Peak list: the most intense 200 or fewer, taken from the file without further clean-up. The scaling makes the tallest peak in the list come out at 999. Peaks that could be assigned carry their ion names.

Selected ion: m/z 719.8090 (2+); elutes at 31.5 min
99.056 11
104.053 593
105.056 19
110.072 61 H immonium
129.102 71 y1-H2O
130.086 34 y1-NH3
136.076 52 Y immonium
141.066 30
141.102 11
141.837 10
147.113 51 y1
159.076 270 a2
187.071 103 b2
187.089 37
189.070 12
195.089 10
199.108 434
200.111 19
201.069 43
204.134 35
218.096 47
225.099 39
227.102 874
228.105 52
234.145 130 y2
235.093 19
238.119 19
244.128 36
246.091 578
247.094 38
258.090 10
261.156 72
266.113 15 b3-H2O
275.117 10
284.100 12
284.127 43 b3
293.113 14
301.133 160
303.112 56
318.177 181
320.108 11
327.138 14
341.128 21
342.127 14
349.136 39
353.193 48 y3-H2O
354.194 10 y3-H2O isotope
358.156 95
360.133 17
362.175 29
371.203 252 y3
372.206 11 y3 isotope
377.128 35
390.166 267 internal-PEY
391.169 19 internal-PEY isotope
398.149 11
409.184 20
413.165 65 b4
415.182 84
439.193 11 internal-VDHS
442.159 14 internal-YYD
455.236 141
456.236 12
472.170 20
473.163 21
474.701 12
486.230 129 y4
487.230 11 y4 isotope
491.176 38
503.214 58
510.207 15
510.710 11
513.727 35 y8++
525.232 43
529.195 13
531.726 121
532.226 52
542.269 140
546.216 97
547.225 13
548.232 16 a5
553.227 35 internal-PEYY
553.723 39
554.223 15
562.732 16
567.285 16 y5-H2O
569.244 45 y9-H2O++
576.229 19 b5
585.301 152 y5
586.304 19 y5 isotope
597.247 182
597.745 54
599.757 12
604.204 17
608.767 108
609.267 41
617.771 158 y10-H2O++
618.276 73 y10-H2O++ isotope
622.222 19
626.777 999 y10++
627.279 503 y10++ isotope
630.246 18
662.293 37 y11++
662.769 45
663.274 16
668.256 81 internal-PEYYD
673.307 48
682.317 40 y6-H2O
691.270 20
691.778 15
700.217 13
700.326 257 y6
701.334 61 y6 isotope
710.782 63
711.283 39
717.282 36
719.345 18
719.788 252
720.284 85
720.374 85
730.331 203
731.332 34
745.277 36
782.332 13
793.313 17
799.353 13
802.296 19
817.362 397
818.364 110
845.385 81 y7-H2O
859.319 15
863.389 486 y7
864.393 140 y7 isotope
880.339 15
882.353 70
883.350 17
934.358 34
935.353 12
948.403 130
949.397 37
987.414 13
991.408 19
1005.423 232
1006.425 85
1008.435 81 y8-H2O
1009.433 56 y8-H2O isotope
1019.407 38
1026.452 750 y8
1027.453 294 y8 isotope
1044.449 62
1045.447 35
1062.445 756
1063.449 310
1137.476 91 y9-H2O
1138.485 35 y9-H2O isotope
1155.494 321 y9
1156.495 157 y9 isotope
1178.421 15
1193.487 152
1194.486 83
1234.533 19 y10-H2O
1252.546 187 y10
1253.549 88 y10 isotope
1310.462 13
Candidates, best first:
1. DAPEYYDVDHSK (almost certain)
Elemental formula: C63H87N15O24
Precursor mass error: -1.0 ppm
Share of listed intensity explained: 44%
Backbone bonds with an ion: 11 of 11
Protein match: Small ribosomal subunit protein uS4 (rpsD, A0ABX6EM58)
Residues the ladder does not order: none

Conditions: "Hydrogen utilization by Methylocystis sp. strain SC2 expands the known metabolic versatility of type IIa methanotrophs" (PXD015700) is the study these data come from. Material from Methylocystis hydrogenophila was analysed. Sample conditions: strain: SC2; material: cells. Cleavage enzyme: trypsin. Spectra from Q Exactive.